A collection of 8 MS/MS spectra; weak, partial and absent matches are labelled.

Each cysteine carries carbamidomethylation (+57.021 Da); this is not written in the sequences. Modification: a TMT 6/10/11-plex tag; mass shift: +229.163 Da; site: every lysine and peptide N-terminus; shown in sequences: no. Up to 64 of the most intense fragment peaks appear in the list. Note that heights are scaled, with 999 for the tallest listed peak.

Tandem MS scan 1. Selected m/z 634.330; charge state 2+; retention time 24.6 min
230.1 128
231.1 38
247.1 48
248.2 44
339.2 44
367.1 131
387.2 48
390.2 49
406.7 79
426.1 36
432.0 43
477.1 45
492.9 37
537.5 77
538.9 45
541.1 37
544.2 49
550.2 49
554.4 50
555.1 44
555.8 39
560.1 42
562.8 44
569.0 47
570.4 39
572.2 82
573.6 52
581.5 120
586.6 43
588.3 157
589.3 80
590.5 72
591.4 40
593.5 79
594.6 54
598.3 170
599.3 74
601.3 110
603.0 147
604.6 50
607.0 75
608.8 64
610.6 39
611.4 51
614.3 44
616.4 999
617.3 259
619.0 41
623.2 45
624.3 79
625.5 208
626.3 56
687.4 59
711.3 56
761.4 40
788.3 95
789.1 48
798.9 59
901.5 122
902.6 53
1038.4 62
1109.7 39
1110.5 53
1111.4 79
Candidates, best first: {"HLTHCQSR": 0.90}
Molecular formula: C49[13C]4H87N18[15N]O15S; Matched intensity: 18%; Bond coverage: 5 of 7; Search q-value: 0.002; Protein's organism: Homo sapiens
Annotation: 390.2 = y3, 550.2 = y4, 687.4 = y5, 788.3 = y6, 901.5 = y7, 367.1 = b1, 581.5 = b3, 339.2 = a1, 625.5 = precursor-18^2, 789.1 = y6 isotope, 902.6 = y7 isotope

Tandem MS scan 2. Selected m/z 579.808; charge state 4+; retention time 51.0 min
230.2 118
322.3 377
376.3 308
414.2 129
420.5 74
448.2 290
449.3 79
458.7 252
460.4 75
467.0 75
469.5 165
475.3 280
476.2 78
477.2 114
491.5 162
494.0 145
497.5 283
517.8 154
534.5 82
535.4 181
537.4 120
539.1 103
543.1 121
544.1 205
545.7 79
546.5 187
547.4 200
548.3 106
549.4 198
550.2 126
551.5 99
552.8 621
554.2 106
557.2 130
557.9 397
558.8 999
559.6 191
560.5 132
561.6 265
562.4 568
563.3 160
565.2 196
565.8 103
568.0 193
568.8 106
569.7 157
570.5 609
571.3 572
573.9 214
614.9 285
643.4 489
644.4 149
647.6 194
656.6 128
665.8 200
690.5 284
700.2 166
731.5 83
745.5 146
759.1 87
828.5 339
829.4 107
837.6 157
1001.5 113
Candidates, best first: {"QAFHSHPGTHCPSPAVK": 0.99}
Molecular formula: C97[13C]8H160N28[15N]2O27S; Matched intensity: 31%; Bond coverage: 7 of 16; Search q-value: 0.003; Protein's organism: Homo sapiens
Annotation: 376.3 = y1, 475.3 = y2, 643.4 = y4, 322.3 = y4^2, 690.5 = y11^2, 759.1 = y12^2, 469.5 = b6^2, 517.8 = b7^2, 745.5 = b11^2, 837.6 = b13^2, 558.8 = b13^3, 828.5 = b13-18^2, 546.5 = y3 or b8^2, 476.2 = y2 isotope, 644.4 = y4 isotope

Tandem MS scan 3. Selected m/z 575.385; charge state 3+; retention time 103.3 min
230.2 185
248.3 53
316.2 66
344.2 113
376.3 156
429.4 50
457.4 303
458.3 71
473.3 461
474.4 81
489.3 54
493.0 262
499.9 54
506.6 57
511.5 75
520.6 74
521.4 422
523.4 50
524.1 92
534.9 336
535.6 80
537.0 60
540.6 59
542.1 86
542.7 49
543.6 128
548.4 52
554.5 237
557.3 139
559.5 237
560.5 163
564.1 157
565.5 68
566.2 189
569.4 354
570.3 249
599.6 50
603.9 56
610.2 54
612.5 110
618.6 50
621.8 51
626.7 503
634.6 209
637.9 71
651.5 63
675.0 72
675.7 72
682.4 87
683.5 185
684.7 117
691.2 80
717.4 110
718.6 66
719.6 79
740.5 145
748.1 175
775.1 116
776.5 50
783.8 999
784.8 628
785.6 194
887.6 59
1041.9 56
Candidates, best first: {"NLLLGPGKPK": 0.99}
Molecular formula: C72[13C]12H145N16[15N]3O18; Matched intensity: 37%; Bond coverage: 7 of 9; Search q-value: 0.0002; Protein's organism: Homo sapiens
Annotation: 376.3 = y1, 473.3 = y2, 887.6 = y4, 493.0 = y5^2, 521.4 = y6^2, 634.6 = y8^2, 691.2 = y9^2, 344.2 = b1, 457.4 = b2, 683.5 = b4, 740.5 = b5, 626.7 = b8^2, 675.0 = b9^2, 316.2 = a1, 429.4 = a2, 569.4 = precursor-18^3, 458.3 = b2 isotope, 474.4 = y2 isotope

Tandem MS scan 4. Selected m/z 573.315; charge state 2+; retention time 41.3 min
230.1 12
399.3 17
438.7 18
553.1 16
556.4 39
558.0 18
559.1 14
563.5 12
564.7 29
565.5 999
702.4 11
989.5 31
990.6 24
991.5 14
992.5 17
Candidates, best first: {"SGAAAAAAGGGR": 0.60}
Annotation: none

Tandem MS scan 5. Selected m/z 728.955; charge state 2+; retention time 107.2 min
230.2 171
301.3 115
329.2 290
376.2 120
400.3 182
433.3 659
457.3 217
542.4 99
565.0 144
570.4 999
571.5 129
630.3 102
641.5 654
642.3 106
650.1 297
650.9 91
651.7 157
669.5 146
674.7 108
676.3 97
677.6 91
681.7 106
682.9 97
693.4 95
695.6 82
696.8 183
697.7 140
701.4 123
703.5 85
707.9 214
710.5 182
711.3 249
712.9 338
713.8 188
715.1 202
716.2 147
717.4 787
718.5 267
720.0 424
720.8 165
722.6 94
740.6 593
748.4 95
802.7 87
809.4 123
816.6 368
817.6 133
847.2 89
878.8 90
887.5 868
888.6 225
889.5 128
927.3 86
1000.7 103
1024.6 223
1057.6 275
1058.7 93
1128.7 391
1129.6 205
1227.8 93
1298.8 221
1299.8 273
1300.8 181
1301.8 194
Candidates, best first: {"VAGLAVFHGK": 0.99}
Molecular formula: C63[13C]8H115N15[15N]2O15; Matched intensity: 60%; Bond coverage: 8 of 9; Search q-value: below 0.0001; Protein's organism: Homo sapiens
Annotation: 376.2 = y1, 433.3 = y2, 717.4 = y4, 816.6 = y5, 887.5 = y6, 1000.7 = y7, 1057.6 = y8, 1128.7 = y9, 565.0 = y9^2, 329.2 = b1, 400.3 = b2, 457.3 = b3, 641.5 = b5, 740.6 = b6, 1024.6 = b8, 301.3 = a1, 542.4 = a4, 570.4 = y3 or b4, 720.0 = precursor-18^2, 642.3 = b5 isotope, 718.5 = y4 isotope, 817.6 = y5 isotope, 888.6 = y6 isotope, 1058.7 = y8 isotope, 1129.6 = y9 isotope

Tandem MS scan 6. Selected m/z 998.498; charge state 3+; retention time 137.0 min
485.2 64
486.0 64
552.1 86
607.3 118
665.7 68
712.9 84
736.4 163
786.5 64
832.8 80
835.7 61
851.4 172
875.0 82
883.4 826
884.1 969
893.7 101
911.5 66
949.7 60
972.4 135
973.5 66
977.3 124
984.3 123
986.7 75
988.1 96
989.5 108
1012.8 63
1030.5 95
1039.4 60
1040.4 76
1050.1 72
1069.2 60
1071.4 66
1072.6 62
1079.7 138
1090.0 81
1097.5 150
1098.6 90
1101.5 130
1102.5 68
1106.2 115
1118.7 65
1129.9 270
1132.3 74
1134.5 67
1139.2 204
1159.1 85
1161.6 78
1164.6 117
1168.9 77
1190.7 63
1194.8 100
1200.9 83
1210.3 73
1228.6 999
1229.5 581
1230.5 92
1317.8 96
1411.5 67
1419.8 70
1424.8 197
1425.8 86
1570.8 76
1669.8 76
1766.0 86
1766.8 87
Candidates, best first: {"FNSYNNAGMPPFPIIIHDEPTYAR": 0.90}
Molecular formula: C135[13C]4H202N33[15N]O38S; Matched intensity: 47%; Bond coverage: 9 of 23; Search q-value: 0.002; Protein's organism: Homo sapiens
Annotation: 607.3 = y5, 736.4 = y6, 851.4 = y7, 1101.5 = y9, 1424.8 = y12, 712.9 = y12^2, 786.5 = y13^2, 1766.0 = y15, 883.4 = y15^2, 977.3 = y17^2, 1040.4 = b7, 1097.5 = b8, 1228.6 = b9, 1129.9 = b18^2, 1098.6 = b8 isotope, 1102.5 = y9 isotope, 1229.5 = b9 isotope, 1425.8 = y12 isotope

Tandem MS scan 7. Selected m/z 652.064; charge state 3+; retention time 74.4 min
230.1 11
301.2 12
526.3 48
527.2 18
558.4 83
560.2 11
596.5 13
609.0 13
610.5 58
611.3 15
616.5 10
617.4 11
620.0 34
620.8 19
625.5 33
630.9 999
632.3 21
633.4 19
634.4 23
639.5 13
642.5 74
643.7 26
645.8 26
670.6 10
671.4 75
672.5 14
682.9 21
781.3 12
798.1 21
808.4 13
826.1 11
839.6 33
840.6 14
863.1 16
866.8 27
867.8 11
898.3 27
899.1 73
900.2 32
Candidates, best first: {"VNM(+15.99)PAKPAPPTK": 0.90}
Molecular formula: C80[13C]12H155N18[15N]3O22S; Matched intensity: 18%; Bond coverage: 4 of 11; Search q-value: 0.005; Protein's organism: Homo sapiens
Annotation: 671.4 = y4, 839.6 = y6, 634.4 = y8^2, 682.9 = y9^2, 558.4 = b6^2, 642.5 = b8^2, 625.5 = y8-18^2, 672.5 = y4 isotope, 840.6 = y6 isotope

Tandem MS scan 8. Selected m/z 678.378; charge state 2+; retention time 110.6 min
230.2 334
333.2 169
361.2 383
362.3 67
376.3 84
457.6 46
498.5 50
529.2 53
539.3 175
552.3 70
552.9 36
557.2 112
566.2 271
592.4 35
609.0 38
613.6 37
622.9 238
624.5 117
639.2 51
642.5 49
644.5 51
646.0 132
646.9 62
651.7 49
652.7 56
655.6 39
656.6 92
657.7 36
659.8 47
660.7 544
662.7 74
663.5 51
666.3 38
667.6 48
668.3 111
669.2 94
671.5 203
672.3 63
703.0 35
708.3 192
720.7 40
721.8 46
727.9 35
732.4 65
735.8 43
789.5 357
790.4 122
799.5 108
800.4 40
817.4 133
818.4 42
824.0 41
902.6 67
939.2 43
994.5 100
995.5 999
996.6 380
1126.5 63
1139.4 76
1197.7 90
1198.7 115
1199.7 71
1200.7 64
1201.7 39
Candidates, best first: {"MPVMEYK": 0.95}
Molecular formula: C56[13C]8H104N10[15N]2O15S2; Matched intensity: 38%; Bond coverage: 5 of 6; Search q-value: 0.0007; Protein's organism: Homo sapiens
Annotation: 376.3 = y1, 668.3 = y3, 799.5 = y4, 995.5 = y6, 361.2 = b1, 557.2 = b3, 817.4 = b5, 333.2 = a1, 529.2 = a3, 539.3 = y2 or b3-18, 362.3 = b1 isotope, 800.4 = y4 isotope, 818.4 = b5 isotope, 996.6 = y6 isotope

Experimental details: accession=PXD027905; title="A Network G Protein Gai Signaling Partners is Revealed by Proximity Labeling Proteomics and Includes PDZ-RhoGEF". The sample derives from Homo sapiens. Proteins were digested with trypsin. Spectra from Orbitrap Fusion, fragmentation method CID. Fragments were measured at unit resolution, so match them within 0.5 m/z.